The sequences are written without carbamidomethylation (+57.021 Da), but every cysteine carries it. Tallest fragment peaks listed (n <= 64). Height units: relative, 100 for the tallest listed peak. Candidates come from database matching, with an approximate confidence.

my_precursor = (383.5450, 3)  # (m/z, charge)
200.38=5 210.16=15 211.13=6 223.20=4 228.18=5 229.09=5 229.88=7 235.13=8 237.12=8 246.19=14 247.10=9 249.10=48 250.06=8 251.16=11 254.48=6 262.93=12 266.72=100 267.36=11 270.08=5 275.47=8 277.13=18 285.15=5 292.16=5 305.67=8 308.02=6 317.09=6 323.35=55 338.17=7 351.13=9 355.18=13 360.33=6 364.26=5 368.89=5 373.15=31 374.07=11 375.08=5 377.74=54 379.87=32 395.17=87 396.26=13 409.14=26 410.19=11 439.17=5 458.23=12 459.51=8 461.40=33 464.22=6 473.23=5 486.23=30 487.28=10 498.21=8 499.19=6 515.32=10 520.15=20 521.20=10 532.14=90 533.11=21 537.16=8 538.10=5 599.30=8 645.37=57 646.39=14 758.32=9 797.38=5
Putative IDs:
1. QVYIIHGYR (prob. 99%)
Modifications: none; Chemical formula: C54H81N15O13; Precursor mass error: -0.6 ppm; Matched intensity: 54%; Bonds covered: 6 of 8; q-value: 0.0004; Neutral mass: 1147.613 Da
Peak labels: {"b2-H2O": 210.16, "b2": 228.18, "y4²⁺": 266.72, "y5²⁺": 323.35, "y2": 338.17, "b3-H2O": 373.15, "b3-H2O isotope": 374.07, "y6²⁺": 379.87, "y3": 395.17, "y3 isotope": 396.26, "y7²⁺": 461.40, "y4": 532.14, "y4 isotope": 533.11, "b5-H2O": 599.30, "y5": 645.37, "y5 isotope": 646.39, "y6": 758.32}

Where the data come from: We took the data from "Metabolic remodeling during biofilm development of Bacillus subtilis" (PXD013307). The biological source of the sample is Bacillus subtilis subsp. subtilis NCIB 3610 = ATCC 6051 = DSM 10. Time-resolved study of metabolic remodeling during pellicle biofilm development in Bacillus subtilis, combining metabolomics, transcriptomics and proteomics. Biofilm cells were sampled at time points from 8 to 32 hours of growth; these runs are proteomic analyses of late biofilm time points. Proteins were subjected to digestion with trypsin. For these spectra the fragmentation method was HCD. The fragment scans are low resolution (about ±0.5 m/z).